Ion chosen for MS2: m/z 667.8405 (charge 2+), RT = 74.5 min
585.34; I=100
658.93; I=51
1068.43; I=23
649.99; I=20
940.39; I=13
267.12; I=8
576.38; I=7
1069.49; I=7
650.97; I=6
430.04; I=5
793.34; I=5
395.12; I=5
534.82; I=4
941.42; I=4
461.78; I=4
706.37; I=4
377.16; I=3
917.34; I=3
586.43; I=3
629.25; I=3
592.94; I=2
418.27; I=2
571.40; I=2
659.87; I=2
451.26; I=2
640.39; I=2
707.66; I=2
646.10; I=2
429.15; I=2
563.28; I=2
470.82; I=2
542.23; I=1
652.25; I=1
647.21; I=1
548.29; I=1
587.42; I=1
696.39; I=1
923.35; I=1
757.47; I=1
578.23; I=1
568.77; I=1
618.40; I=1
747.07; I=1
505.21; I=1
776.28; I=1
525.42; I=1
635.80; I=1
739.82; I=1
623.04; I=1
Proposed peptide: (tmtpro)-LC(cam)QSFQTF [99%]
Modified residues: a TMTpro tag on the N-terminus and carbamidomethylation on C2
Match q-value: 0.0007
Organism: Homo sapiens
Order taken from the database: C2-Q3, T7-F8
Peak labels: 267.12 -> y2, 377.16 -> y3-18, 395.12 -> y3, 418.27 -> b1, 629.25 -> y5, 658.93 -> p-18^2, 706.37 -> b3, 793.34 -> b4, 917.34 -> y7, 940.39 -> b5, 941.42 -> b5 iso1, 1068.43 -> b6, 1069.49 -> b6 iso1

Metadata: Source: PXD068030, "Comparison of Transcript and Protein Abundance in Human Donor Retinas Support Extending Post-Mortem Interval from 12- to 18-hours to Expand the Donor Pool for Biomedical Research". Origin (species): Homo sapiens. The sample: material: retina (macular punch inferior to fovea); mixed in multiplex: post-mortem interval 12 h and 18 h, 7 donors; fraction: high pH fraction 25% acetonitrile. Digestion enzyme: trypsin. Fragmentation by CID; spectra measured on Orbitrap Eclipse. Fragment tolerance: 0.5 m/z.